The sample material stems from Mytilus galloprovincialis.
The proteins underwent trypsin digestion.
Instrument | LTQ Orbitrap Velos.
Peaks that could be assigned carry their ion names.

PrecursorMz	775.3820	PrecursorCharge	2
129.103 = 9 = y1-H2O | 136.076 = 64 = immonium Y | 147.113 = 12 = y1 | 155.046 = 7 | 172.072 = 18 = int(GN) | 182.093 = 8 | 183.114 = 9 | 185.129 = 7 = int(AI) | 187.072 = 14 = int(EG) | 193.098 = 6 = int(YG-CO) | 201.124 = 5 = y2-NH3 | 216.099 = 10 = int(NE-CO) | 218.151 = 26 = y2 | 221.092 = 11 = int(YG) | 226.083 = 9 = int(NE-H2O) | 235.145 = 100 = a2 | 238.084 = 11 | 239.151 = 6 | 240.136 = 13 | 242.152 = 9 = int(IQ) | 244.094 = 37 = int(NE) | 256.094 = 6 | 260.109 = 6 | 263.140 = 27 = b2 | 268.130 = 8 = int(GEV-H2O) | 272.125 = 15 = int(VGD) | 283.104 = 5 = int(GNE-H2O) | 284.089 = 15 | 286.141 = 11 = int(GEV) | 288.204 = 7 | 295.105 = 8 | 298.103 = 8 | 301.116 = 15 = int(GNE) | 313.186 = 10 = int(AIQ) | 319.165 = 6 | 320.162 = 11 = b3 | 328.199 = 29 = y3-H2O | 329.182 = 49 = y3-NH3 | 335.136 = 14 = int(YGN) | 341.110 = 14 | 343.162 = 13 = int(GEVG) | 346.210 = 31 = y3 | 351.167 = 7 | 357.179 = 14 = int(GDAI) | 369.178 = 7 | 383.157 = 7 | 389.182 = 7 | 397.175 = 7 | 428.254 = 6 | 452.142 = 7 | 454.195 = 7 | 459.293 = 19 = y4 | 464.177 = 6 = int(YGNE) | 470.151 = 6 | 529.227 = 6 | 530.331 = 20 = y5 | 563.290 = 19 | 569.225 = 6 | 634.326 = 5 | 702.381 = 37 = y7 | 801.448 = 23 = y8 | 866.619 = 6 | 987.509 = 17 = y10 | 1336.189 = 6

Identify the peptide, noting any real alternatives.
{"VYGNEGEVGDAIQAK": "99%"}